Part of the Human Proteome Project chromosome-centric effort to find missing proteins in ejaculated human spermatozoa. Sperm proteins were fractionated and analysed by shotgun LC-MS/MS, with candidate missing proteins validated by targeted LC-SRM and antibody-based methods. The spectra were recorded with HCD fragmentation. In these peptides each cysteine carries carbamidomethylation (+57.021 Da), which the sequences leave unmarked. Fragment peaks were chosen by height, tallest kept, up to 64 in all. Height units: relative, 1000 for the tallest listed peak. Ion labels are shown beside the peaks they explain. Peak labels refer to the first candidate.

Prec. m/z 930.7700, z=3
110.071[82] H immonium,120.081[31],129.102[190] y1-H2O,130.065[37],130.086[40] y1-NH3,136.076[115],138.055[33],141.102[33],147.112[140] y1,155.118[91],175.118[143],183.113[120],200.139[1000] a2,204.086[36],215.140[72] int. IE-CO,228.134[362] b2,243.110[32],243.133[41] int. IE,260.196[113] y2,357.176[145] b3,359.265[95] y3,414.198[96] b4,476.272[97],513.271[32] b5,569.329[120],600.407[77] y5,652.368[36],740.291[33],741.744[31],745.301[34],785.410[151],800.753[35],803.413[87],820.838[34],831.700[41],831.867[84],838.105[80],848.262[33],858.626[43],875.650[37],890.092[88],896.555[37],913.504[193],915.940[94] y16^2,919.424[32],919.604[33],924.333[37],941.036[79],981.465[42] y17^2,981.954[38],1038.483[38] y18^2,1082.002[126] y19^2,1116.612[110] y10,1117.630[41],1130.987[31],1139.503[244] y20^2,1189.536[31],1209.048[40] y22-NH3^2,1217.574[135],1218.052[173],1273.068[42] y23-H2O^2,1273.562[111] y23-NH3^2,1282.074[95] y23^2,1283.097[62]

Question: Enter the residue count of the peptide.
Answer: Number of residues: 25.

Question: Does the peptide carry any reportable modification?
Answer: No.

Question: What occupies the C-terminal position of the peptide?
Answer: K (lysine).

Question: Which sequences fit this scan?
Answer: NIEGVDSNMCCGTHVSNLSDLQVIK [99%]

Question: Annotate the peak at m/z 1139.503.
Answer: The ion y20^2 gives the peak at m/z 1139.503; it corresponds to the last 20 residues (DSNMCCGTHVSNLSDLQVIK), charge 2+.